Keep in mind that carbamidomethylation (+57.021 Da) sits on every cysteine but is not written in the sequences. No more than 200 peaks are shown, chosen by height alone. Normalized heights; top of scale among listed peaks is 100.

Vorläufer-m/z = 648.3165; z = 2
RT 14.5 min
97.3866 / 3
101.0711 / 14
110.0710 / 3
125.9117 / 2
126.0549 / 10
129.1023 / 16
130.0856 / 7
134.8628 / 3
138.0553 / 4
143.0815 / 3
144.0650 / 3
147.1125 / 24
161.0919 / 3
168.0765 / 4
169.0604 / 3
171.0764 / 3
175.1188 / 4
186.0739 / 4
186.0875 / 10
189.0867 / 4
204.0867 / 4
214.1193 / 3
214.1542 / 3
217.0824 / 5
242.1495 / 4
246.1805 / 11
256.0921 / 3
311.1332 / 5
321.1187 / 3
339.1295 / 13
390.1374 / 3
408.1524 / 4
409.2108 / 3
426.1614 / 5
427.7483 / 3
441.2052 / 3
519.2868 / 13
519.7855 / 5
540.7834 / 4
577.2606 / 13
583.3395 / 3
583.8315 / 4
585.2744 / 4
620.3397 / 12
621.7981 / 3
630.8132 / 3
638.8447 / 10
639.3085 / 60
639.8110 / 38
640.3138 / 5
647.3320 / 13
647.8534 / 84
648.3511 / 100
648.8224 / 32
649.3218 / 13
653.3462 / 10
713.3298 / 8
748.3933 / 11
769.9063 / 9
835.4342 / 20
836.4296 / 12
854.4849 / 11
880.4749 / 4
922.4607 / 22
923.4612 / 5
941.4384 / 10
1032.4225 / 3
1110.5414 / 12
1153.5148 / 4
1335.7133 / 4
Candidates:
1) QGSTSSQTCLVK (very high, 99%)
Modifications: only the fixed ones | Monoisotopic mass: 1294.6187 Da | Matched intensity: 40% | Cleavages seen: 8 of 11 | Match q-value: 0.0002 | Organism: Nezara viridula | Neutral mass: 1294.618 Da | Order not fixed by the main ion series: Q1-G2, S3-T4, C9-L10
Annotation: a1 = 101.0711 | y1-18 = 129.1023 | y1-17 = 130.0856 | y1 = 147.1125 | int ST-28 = 161.0919 | b2-18 = 168.0765 | b2-17 = 169.0604 | int ST-18 = 171.0764 | b2 = 186.0875 | int ST = 189.0867 | y2 = 246.1805 | b3-17 = 256.0921 | y7-18^2 = 409.2108 | y4 = 519.2868 | y5 = 620.3397 | precursor-18^2 = 639.3085 | precursor-18^2 M+1 = 639.8110 | precursor-18^2 M+2 = 640.3138 | y6 = 748.3933 | y7 = 835.4342 | y8 = 922.4607 | y8 M+1 = 923.4612 | b10-18 = 1032.4225 | y10 = 1110.5414

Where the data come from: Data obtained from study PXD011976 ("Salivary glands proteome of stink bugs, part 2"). The analysed material came from Nezara viridula. Sample details: material: salivary glands; sex and stage: mature female; extract: soluble protein extract, trypsin digest. The digest was prepared with trypsin. Instrument: Q Exactive Plus.